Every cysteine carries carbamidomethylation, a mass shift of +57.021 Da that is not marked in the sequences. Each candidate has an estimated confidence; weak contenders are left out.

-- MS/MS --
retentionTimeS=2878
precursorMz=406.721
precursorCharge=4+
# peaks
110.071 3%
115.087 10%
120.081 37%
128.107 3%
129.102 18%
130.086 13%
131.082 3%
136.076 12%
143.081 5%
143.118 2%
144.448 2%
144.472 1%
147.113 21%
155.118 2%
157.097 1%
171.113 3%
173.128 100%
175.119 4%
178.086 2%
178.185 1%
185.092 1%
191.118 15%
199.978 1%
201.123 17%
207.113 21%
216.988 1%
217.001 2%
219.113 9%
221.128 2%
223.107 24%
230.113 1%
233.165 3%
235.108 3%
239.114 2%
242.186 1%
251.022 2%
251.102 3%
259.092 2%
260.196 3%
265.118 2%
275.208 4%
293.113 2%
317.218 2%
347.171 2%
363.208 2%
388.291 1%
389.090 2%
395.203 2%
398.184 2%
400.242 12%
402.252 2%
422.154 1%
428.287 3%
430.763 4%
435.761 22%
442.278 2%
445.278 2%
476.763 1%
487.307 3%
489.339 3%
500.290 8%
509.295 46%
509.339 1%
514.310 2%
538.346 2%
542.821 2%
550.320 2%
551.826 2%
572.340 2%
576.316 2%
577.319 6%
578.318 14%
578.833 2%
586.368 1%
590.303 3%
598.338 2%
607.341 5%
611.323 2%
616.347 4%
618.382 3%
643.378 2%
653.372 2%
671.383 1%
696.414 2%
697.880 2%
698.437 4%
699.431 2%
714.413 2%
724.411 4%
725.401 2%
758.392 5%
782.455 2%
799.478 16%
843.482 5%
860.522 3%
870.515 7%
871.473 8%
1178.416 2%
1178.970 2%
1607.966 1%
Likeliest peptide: AASYEEIK[GG]ETIKK [99%]
Chemical formula: C71H118N18O25
Bond coverage: 11 of 12
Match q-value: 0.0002
Measured neutral mass: 1622.855 Da
Annotated peaks:
* 147.11 = y1
* 129.10 = y1-H2O
* 130.09 = y1-NH3
* 136.08 = Y immonium
* 115.09 = a2
* 607.34 = y9-H2O++
* 143.08 = b2
* 616.35 = y9++
* 275.21 = y2
* 430.76 = y6++
* 618.38 = y5
* 860.52 = y6
* 487.31 = y7++
* 489.34 = y4
* 542.82 = y8-H2O++
* 551.83 = y8++
* 697.88 = y10++
* 230.11 = b3
* 388.29 = y3

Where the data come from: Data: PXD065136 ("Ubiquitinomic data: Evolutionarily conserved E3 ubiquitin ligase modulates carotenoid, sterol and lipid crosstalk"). The sample was sourced from Phaffia rhodozyma. The sample: strain: CBS 6938; material: cells; time: 12 h culture; extract: K-ε-GG ubiquitin remnant peptide enrichment. The peptides come from proteins digested with trypsin. Run on Q Exactive HF-X, fragmented with HCD.